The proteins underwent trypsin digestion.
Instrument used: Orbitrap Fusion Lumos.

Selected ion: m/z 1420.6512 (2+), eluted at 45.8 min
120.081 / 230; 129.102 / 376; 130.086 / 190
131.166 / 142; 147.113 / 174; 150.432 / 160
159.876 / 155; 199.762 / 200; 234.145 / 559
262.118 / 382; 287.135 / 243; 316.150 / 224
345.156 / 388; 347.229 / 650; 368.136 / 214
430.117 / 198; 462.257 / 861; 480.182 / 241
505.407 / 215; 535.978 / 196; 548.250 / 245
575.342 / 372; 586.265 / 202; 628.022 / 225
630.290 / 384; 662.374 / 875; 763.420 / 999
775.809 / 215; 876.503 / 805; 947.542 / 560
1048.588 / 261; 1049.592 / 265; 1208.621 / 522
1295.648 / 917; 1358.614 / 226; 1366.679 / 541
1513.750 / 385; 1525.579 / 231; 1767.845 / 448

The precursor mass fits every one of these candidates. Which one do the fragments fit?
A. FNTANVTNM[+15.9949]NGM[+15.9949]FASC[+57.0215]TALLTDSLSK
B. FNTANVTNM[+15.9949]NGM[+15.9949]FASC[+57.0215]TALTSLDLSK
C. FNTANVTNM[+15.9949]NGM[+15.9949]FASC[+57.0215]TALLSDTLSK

Final answer: B, FNTANVTNM[+15.9949]NGM[+15.9949]FASC[+57.0215]TALTSLDLSK. Counting the matched b and y ions gives 13 for A, 16 for B and 13 for C.

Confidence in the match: very strong, 99%
Fragment matches:
imm. F 120.081
y1-H2O 129.102
y1-NH3 130.086
y1 147.113
y2 234.145
b2 262.118
internal-NTA 287.135
internal-SLD 316.150
b3-H2O 345.156
y3 347.229
y4 462.257
b5 548.250
y5 575.342
b6-NH3 630.290
y6 662.374
y7 763.420
y8 876.503
y9 947.542
y10 1048.588
y10 iso1 1049.592
y11 1208.621
y12 1295.648
y13 1366.679
y14 1513.750